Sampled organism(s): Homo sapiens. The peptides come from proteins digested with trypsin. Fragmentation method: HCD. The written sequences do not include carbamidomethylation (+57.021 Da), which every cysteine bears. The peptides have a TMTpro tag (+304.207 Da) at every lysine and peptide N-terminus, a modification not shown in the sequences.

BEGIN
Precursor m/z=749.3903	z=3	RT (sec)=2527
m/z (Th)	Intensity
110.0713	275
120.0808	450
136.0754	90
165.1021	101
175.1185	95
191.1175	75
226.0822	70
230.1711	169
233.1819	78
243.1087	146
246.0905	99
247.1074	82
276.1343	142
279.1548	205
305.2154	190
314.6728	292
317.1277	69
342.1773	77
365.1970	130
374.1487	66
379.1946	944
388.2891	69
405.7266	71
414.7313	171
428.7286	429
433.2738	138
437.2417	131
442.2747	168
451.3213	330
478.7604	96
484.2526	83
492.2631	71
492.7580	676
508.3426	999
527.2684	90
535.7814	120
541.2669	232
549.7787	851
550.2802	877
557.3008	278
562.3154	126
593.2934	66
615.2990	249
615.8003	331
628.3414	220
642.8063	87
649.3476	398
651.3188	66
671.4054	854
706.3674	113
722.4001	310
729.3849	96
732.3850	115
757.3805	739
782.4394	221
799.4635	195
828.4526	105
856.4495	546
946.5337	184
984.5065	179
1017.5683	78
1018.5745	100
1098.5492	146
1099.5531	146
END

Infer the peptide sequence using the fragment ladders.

The uncharged mass of the precursor at m/z 749.3903 (3+) is 2245.149 Da.

The y ions, taken from the C-terminus, build up from water plus a proton (19.018):
y1 451.3213: +432.3035 = K(+304.21)
y2 508.3426: +57.0213 = G
y3 671.4054: +163.0628 = Y
y4 799.4635: +128.0581 = Q
y5 946.5337: +147.0702 = F
y6 1017.5683: +71.0346 = A
Subtracting the last y ion from MH+: 1228.59 = an unresolved gap

Beginning at a proton (1.007), read the b ions from the N-terminus:
b1 442.2747: +441.2674 = H with the terminal +304.21
b2 557.3008: +115.0261 = D
b3 628.3414: +71.0406 = A
b4 757.3805: +129.0391 = E
b5 856.4495: +99.0690 = V
b6 984.5065: +128.0570 = Q
b7 1098.5492: +114.0427 = N

Joining the ladders at b 1098.5492 and y 1017.5683: 131.05 = M

Spectrum assigned to HDAEVQNMAFQYGK (calc. 2245.145 Da).

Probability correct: 0.99
Peak assignments: H immonium 110.0713, F immonium 120.0808, Y immonium 136.0754, internal QN 243.1087, internal NM 246.0905, internal FQ 276.1343, b2++ 279.1548, whole tag 305.2154, b3++ 314.6728, internal NMA 317.1277, internal VQN 342.1773, internal QNM 374.1487, b4++ 379.1946, b5++ 428.7286, b1 442.2747, y1 451.3213, b6++ 492.7580, y2 508.3426, b7-NH3++ 541.2669, b7++ 549.7787, b7++ M+1 550.2802, b2 557.3008, b8++ 615.2990, b8++ M+1 615.8003, b3 628.3414, y3 671.4054, a4 729.3849, b4 757.3805, y4-NH3 782.4394, y4 799.4635, a5 828.4526, b5 856.4495, y5 946.5337, b6 984.5065, y6 1017.5683, y6 M+1 1018.5745, b7 1098.5492, b7 M+1 1099.5531